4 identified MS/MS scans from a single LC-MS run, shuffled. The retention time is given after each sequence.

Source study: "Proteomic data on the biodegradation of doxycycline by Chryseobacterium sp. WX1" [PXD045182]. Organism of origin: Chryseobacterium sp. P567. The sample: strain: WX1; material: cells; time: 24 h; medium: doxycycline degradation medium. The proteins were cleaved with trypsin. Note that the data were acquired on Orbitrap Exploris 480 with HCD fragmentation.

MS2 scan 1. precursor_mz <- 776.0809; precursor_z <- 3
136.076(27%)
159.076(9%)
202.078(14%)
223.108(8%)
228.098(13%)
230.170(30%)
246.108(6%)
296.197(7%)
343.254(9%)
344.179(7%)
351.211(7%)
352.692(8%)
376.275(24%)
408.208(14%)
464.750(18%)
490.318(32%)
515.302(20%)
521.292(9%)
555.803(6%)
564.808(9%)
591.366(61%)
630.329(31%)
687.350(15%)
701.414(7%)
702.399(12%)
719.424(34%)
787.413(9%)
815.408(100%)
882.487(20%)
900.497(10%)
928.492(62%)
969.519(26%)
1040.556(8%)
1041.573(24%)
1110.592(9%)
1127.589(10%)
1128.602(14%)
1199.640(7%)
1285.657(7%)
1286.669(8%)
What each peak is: y(1)+ = 376.275; y(2)+ = 490.318; y(3)+ = 591.366; y(4)+ = 719.424; y(5)+ = 882.487; y(6)+ = 969.519; y(7)+ = 1040.556; y(8)+ = 1127.589; y(10)+ = 1285.657; b(1)+ = 343.254; b(3)+ = 515.302; b(4)+ = 630.329; b(5)+ = 687.350; b(6)+ = 815.408; b(7)+ = 928.492; b(8)+ = 1041.573; b(9)+ = 1128.602; b(10)+ = 1199.640; b(11)+ = 1286.669; y(4)-H2O+ = 701.414; y(4)-NH3+ = 702.399; y(4)-H2O++ = 351.211; b(9)-H2O+ = 1110.592; a(6)+ = 787.413; a(7)+ = 900.497; int(SA) = 159.076; int(SAS-H2O) = 228.098; int(SAS) = 246.108; Y immonium = 136.076; intact tag = 230.170
Shortlist:
1) (+229.16)-IGDN(+0.98)GQLLSASASYQTNK(+229.16) (confidence 0.99)
Elution time: 31.9 minutes

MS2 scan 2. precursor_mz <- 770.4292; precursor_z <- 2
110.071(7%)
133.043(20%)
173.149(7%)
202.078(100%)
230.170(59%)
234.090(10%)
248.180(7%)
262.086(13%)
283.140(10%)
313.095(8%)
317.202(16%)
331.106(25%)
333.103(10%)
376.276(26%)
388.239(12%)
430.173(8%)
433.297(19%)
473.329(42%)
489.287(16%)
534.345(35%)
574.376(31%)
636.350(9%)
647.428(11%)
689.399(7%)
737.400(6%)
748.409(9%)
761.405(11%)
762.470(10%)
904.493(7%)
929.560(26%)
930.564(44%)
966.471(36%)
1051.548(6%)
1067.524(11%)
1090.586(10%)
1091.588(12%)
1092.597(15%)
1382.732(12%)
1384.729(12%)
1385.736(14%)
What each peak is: y(1)+ = 376.276; y(2)+ = 473.329; y(3)+ = 574.376; y(4)+ = 689.399; y(6)+ = 904.493; b(1)+ = 317.202; b(2)+ = 388.239; b(3)+ = 489.287; b(4)+ = 636.350; b(5)+ = 737.400; b(7)+ = 966.471; b(8)+ = 1067.524; intact tag = 230.170
Shortlist:
1) (+229.16)-SATFTNDTPK(+229.16) (confidence 0.90)
Elution time: 21.2 minutes

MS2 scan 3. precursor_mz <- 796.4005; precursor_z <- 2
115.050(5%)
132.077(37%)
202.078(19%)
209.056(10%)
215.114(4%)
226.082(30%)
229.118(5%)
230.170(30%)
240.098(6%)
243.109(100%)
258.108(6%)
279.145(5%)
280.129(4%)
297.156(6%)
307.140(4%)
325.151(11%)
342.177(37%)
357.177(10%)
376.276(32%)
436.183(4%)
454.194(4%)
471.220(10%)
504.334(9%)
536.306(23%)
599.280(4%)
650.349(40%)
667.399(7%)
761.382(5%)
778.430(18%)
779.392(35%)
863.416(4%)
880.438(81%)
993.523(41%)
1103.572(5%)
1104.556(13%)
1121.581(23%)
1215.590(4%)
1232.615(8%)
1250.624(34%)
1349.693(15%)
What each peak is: y(1)+ = 376.276; y(2)+ = 536.306; y(3)+ = 650.349; y(4)+ = 779.392; y(5)+ = 880.438; y(6)+ = 993.523; y(7)+ = 1121.581; y(8)+ = 1250.624; y(9)+ = 1349.693; b(2)+ = 243.109; b(3)+ = 342.177; b(4)+ = 471.220; b(5)+ = 599.280; y(4)-H2O+ = 761.382; y(5)-NH3+ = 863.416; y(7)-H2O+ = 1103.572; y(7)-NH3+ = 1104.556; y(8)-H2O+ = 1232.615; b(2)-NH3+ = 226.082; b(3)-NH3+ = 325.151; b(4)-NH3+ = 454.194; a(2)+ = 215.114; int(VE) = 229.118; int(EQ-H2O) = 240.098; int(EQ) = 258.108; int(QVE) = 357.177; intact tag = 230.170
Shortlist:
1) NQVEQLTENC(+57.02)K(+229.16) (confidence 0.99)
Elution time: 18.4 minutes

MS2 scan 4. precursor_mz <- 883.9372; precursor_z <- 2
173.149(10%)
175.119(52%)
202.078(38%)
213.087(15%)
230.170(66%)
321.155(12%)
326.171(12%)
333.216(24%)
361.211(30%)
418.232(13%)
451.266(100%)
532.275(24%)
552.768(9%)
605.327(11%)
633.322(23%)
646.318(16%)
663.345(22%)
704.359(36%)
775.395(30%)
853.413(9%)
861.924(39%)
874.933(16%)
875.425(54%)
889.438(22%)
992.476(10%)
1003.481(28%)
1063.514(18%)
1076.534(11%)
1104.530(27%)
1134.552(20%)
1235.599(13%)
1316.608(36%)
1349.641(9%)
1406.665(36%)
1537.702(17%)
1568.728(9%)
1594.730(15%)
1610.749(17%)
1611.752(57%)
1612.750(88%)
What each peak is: y(1)+ = 175.119; y(3)+ = 451.266; y(5)+ = 663.345; y(8)+ = 992.476; y(9)+ = 1063.514; y(10)+ = 1134.552; y(11)+ = 1235.599; y(12)+ = 1349.641; y(13)+ = 1406.665; b(1)+ = 361.211; b(2)+ = 418.232; b(3)+ = 532.275; b(4)+ = 633.322; b(5)+ = 704.359; b(6)+ = 775.395; b(7)+ = 889.438; b(8)+ = 1003.481; b(9)+ = 1104.530; b(11)+ = 1316.608; y(2)-NH3+ = 321.155; y(5)-NH3+ = 646.318; a(1)+ = 333.216; a(4)+ = 605.327; a(9)+ = 1076.534; parent-H2O++ = 874.933; parent-NH3++ = 875.425; int(PD) = 213.087; int(PDL) = 326.171; intact tag = 230.170
Shortlist:
1) (+229.16)-MGNTAANNTPDLYR (confidence 0.99)
Elution time: 22.6 minutes